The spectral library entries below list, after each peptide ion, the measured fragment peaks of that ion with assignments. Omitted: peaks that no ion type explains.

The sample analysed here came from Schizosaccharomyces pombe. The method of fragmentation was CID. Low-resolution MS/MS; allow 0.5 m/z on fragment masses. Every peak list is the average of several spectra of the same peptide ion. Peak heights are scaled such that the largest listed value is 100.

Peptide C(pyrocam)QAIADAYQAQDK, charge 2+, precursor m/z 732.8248
343.1 [24.7] <b3>, 390.2 [7.3] <y3>, 428.2 [13.8] <a4>, 456.1 [45.9] <b4>, 461.4 [31.8] <y4>
527.2 [32.4] <b5>, 589.4 [28.6] <y5>, 642.1 [11.9] <b6>, 713.3 [43.9] <b7>, 724.1 [59.4] <parent-H2O^2>
752.4 [27.7] <y6>, 823.4 [17.2] <y7>, 858.5 [6.9] <b8-H2O>, 876.3 [48.6] <b8>, 938.4 [59.1] <y8>
1009.5 [100.0] <y9>, 1075.4 [40.3] <b10>, 1122.5 [7.2] <y10>
Assignment confidence: almost certain, 99%

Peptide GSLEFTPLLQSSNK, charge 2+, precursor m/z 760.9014
387.3 [4.0] <b4>, 435.3 [10.2] <y4>, 516.4 [7.1] <b5-H2O>, 534.3 [8.9] <b5>, 545.3 [3.6] <y5-H2O>
563.4 [12.8] <y5>, 617.3 [28.2] <b6-H2O>, 635.3 [15.7] <b6>, 659.3 [5.3] <y6-NH3>, 676.4 [8.8] <y6>
688.9 [4.3] <y12^2>, 752.1 [37.5] <parent-H2O^2>, 827.3 [3.7] <b8-H2O>, 845.4 [4.6] <b8>, 886.4 [100.0] <y8>
887.4 [9.4] <y8 isotope>, 940.7 [8.1] <b9-H2O>, 958.7 [12.0] <b9>, 987.5 [43.7] <y9>, 988.6 [7.5] <y9 isotope>
1068.6 [6.0] <b10-H2O>, 1086.5 [10.8] <b10>, 1134.5 [27.6] <y10>, 1173.6 [5.1] <b11>
Assignment confidence: almost certain, 99%

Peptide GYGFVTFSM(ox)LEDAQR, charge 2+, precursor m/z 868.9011
303.3 [10.0] <y2>, 374.3 [21.3] <y3>, 397.3 [12.4] <a4>, 425.2 [9.6] <b4>, 489.3 [49.7] <y4>
496.4 [14.1] <a5>, 524.3 [19.7] <b5>, 607.3 [16.6] <b6-H2O or y10^2>, 618.2 [26.4] <y5>, 625.3 [11.9] <b6>
731.4 [29.3] <y6>, 754.4 [32.3] <b7-H2O>, 772.3 [12.5] <b7>, 841.5 [20.8] <b8-H2O>, 859.3 [13.3] <b8>
859.9 [26.1] <parent-H2O^2>, 965.4 [86.7] <y8>, 966.4 [24.0] <y8 isotope>, 1112.6 [52.5] <y9>, 1113.6 [21.8] <y9 isotope>
1119.4 [12.4] <b10>, 1213.5 [100.0] <y10>, 1214.6 [43.8] <y10 isotope>, 1248.5 [25.9] <b11>, 1249.6 [13.6] <b11 isotope>
1312.6 [33.6] <y11>, 1313.7 [15.2] <y11 isotope>, 1363.5 [15.8] <b12>, 1562.6 [15.3] <b14>, 1563.5 [12.2] <b14 isotope>
Assignment confidence: almost certain, 99%

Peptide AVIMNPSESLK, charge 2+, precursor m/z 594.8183
284.1 [13.6] <b3>, 347.2 [4.8] <y3>, 387.3 [6.7] <a4>, 509.8 [90.5] <y9^2>, 512.3 [12.2] <b5-NH3>
529.3 [28.1] <b5>, 530.4 [5.7] <b5 isotope>, 559.4 [35.0] <y10^2>, 660.4 [88.0] <y6>, 661.3 [14.9] <y6 isotope>
774.5 [100.0] <y7>, 775.5 [20.6] <y7 isotope>, 905.5 [70.1] <y8>, 906.5 [22.1] <y8 isotope>, 1018.6 [47.1] <y9>
1019.7 [14.4] <y9 isotope>, 1042.5 [6.6] <b10>
Assignment confidence: almost certain, 99%